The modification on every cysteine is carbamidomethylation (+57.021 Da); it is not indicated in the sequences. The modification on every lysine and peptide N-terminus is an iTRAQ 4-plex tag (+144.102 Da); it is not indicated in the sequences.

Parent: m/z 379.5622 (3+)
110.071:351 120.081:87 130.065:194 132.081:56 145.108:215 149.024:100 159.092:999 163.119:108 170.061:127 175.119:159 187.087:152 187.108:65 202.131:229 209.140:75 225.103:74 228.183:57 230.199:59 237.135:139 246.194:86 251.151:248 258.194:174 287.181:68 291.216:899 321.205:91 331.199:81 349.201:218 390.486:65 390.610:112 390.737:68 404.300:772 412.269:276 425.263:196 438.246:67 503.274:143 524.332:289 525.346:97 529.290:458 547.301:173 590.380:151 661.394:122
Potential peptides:
1. GFPTWLK, probability 98%
Mods: only the fixed ones | Elemental formula: C51[13C]6H85N11[15N]2O11 | Calculated monoisotopic mass: 1135.6634 Da | Precursor mass error: +1.2 ppm | Intensity explained: 51% | From protein: Ezrin (EZR, P15311) | Protein's organism: Homo sapiens | Neutral mass: 1135.665 Da | Order not fixed by the main ion series: P3-T4
Annotation: imm F (120.08), imm W (159.09), b1 (202.13), y3-NH3++ (287.18), y1 (291.22), a2 (321.21), b2 (349.20), y2 (404.30), b4-H2O (529.29), b4 (547.30), y3 (590.38)

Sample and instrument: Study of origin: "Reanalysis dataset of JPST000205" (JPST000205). Sample from Homo sapiens. Sample conditions: strain: HCT116; material: cells; health: colorectal cancer; itraq mix: metastatic clone (116, 117) vs non-metastatic parent clone (114, 115). The protein sample was treated with trypsin for digestion. The mass spectrometer used for acquisition was LTQ Orbitrap Velos.